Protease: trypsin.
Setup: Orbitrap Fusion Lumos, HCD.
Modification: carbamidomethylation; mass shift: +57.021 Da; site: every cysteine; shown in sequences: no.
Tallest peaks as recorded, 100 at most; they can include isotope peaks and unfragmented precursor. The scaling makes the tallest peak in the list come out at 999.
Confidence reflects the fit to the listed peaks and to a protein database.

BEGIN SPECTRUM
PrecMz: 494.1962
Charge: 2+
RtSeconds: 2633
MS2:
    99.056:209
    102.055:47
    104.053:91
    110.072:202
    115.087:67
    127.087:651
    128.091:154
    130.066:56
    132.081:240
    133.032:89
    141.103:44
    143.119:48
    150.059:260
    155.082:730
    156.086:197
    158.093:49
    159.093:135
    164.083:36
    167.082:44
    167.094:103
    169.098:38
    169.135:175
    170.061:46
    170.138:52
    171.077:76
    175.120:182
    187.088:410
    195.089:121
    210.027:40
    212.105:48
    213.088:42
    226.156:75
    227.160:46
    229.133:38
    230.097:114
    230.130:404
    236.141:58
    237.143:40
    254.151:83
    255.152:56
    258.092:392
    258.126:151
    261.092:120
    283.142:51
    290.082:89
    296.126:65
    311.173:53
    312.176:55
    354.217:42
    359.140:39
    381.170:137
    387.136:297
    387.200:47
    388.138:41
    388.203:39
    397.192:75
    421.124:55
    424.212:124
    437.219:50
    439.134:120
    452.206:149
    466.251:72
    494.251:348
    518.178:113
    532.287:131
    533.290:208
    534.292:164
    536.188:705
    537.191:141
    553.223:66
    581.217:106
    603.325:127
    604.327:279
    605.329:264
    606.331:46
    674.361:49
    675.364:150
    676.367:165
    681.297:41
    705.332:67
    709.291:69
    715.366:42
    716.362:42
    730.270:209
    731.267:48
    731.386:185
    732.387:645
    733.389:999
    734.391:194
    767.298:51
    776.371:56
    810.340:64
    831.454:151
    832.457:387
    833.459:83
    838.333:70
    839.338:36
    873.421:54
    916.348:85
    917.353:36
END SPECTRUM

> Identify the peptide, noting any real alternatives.
- AWGHPCEM (99%)

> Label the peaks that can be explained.
immonium E 102.06, immonium M 104.05, immonium H 110.07, y(1) 150.06, immonium W 159.09, a(2) 230.13, b(2) 258.13, y(2)-18 261.09, int WGH 381.17, int PCE 387.14, int PCE M+1 388.14, y(3)-18 421.12, a(4) 424.21, y(3) 439.13, b(4) 452.21, y(4)-18 518.18, y(4) 536.19, y(4) M+1 537.19, a(6) 681.30, b(6) 709.29, y(6) 730.27, y(6) M+1 731.27, a(7) 810.34, b(7) 838.33, b(7) M+1 839.34, y(7) 916.35, y(7) M+1 917.35